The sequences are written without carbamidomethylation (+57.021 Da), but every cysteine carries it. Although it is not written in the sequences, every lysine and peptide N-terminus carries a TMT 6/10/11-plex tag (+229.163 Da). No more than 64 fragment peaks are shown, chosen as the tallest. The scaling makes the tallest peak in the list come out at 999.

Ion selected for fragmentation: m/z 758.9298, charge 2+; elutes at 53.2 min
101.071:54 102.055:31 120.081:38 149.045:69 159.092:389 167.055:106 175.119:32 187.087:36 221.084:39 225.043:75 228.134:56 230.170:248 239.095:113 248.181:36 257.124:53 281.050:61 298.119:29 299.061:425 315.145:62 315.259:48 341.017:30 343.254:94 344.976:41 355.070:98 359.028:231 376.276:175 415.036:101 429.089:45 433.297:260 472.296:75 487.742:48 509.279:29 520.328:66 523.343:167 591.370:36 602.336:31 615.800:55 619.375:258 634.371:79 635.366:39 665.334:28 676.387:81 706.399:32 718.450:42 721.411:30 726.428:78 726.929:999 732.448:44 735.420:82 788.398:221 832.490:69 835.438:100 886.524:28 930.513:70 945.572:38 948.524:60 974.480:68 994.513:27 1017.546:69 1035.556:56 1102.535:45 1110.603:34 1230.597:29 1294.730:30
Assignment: IEFLM(ox)DFK
Estimated probability: 0.99
Not ruled out: n/a
Mass error: +2.5 ppm | Intensity explained: 34% | Bonds covered: 5 of 7 | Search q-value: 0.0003 | Taxon: Oceanidesulfovibrio marinus | Precursor neutral mass: 1515.845 Da | Residues whose order the peaks leave open: F3-L4, M5-D6
Ions assigned: 726.929 is p-CH4SO++; 230.170 is tag ion; 376.276 is y1; 523.343 is y2; 343.254 is b1; 472.296 is b2; 930.513 is b6-CH4SO; 315.259 is a1; 732.448 is b4; 120.081 is imm(F); 591.370 is a3; 1110.603 is y7-CH4SO; 102.055 is imm(E); 721.411 is y4-CH4SO; 994.513 is b6
Another precursor seems to contribute: GLSDGEWQQVLNVWGK (3+, m/z 758.75): 433.297 is y2; 602.336 is b4; 619.375 is y3; 718.450 is y4; 788.398 is b6; 832.490 is y5; 945.572 is y6; 974.480 is b7; 1102.535 is b8; 1230.597 is b9

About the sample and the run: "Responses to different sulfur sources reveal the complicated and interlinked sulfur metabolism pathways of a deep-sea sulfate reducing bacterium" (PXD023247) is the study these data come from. This sample is of Oceanidesulfovibrio marinus origin. Experimental condition: run type: fraction series; strain: CS1; material: cells. The proteins were cleaved with trypsin. MS2 spectra: HCD, acquired on Q Exactive Plus.